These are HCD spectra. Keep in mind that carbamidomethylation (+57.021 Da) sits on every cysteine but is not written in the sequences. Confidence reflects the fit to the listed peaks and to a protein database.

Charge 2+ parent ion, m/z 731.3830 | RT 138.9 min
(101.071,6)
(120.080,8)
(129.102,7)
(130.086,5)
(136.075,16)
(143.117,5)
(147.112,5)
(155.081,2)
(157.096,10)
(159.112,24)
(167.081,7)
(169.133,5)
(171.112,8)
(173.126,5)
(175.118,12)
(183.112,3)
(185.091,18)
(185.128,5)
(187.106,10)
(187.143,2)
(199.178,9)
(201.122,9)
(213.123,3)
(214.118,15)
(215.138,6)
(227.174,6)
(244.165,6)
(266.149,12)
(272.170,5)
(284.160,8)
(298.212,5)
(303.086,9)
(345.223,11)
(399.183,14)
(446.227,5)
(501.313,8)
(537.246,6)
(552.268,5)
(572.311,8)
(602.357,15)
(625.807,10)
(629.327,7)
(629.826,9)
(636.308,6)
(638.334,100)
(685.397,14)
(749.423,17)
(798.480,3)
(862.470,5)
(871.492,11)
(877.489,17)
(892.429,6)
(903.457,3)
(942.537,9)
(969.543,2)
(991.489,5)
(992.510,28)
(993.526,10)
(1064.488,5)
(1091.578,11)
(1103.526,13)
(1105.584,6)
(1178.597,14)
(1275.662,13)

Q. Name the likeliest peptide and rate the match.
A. SVPSVDQFTGVGIR, very high

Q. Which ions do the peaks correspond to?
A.
- y1, 175.118
- y3, 345.223
- y5, 501.313
- y6, 602.357
- y7, 749.423
- y8, 877.489
- y9, 992.510
- y10, 1091.578
- y11, 1178.597
- y12, 1275.662
- y12++, 638.334
- b2, 187.106
- b3, 284.160
- y12-H2O++, 629.327
- y12-NH3++, 629.826
- b3-H2O, 266.149
- a2, 159.112
- internal GV-CO, 129.102
- internal GI-CO, 143.117
- internal GV, 157.096
- internal PS-H2O, 167.081
- internal GI, 171.112
- internal PS, 185.091
- internal GVG, 214.118
- internal PSVD, 399.183
- imm(Q), 101.071
- imm(F), 120.080

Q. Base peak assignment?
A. Ion: y12++. m/z: 638.334. Corresponds to the last 12 residues (PSVDQFTGVGIR), charge 2+.

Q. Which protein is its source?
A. Structural maintenance of chromosomes protein 3 (SMC3, Q9UQE7), residues 1086 to 1099.

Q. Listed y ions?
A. y1, y3, y5, y6, y7, y8, y9, y10, y11 and y12.

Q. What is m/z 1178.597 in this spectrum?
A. The annotation at m/z 1178.597 is y11, which stands for the last 11 residues (SVDQFTGVGIR), charge 1+.